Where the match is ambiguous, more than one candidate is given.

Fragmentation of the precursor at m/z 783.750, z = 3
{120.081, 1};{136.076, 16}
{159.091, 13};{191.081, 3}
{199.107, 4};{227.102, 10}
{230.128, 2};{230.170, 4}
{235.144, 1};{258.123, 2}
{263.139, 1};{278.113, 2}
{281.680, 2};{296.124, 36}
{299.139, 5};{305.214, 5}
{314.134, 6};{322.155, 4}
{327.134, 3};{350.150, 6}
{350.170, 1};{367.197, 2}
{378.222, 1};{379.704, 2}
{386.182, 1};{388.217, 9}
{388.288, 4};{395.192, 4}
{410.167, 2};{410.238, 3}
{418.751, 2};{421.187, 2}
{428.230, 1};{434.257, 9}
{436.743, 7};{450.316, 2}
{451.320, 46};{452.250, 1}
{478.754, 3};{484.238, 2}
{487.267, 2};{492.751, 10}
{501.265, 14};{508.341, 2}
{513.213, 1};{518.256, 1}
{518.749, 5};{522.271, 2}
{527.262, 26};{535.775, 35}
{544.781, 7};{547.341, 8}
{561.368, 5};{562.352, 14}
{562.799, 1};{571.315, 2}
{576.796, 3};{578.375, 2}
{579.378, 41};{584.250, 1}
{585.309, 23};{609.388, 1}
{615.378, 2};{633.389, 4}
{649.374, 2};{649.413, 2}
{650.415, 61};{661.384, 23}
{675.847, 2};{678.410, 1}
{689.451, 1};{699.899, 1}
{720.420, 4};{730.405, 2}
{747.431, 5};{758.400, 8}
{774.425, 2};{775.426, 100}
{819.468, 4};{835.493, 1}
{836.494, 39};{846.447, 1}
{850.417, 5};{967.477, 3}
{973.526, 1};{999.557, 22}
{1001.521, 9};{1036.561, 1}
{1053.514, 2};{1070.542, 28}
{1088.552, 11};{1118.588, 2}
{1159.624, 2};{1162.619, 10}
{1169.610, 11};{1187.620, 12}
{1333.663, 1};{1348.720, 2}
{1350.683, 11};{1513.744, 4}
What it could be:
1. [+304.2071]-EINNPESVYYWAQK[+304.2071], probability 99%
PTMs: a TMTpro tag on the N-terminus and a TMTpro tag on K14; Formula: C96[13C]14H163N21[15N]4O31; Monoisotopic mass: 2348.2298 Da; Intensity explained: 73%; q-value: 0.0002; Organism: Homo sapiens; Measured neutral mass: 2348.228 Da; Order not shown by the fragments: P5-E6
Annotated peaks:
ion	m/z
immonium Y	136.076
immonium W	159.091
int. PE-CO	199.107
int. PE	227.102
int. WA-CO	230.128
int. VY-CO	235.144
int. WA	258.123
int. VY	263.139
y2-NH3++	281.680
int. PES-H2O	296.124
int. YY-CO	299.139
tag ion	305.214
int. PES	314.134
int. YW-CO	322.155
int. YY	327.134
int. YW	350.150
int. SVY	350.170
int. WAQ	386.182
y4-NH3++	410.238
y4++	418.751
int. YWA	421.187
b1	434.257
y1	451.320
int. YYW	513.213
b2	547.341
y2-H2O	561.368
y2-NH3	562.352
y2	579.378
int. YYWA	584.250
a3	633.389
y3	650.415
b3	661.384
a4	747.431
b4-NH3	758.400
b4	775.426
y4-NH3	819.468
y4	836.494
a6	973.526
y5	999.557
b6	1001.521
b7-H2O	1070.542
b7	1088.552
a8	1159.624
y6	1162.619
b8-H2O	1169.610
b8	1187.620
b9-NH3	1333.663
y8	1348.720
b9	1350.683
b10	1513.744

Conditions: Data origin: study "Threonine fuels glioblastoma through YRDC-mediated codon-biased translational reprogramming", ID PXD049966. Source species: Homo sapiens. Sample details: strain: GSC456; material: glioblastoma stem cells; health: glioblastoma; fraction: 04. The protein sample was treated with trypsin for digestion. Mass spectrometer Orbitrap Fusion Lumos, fragmentation HCD.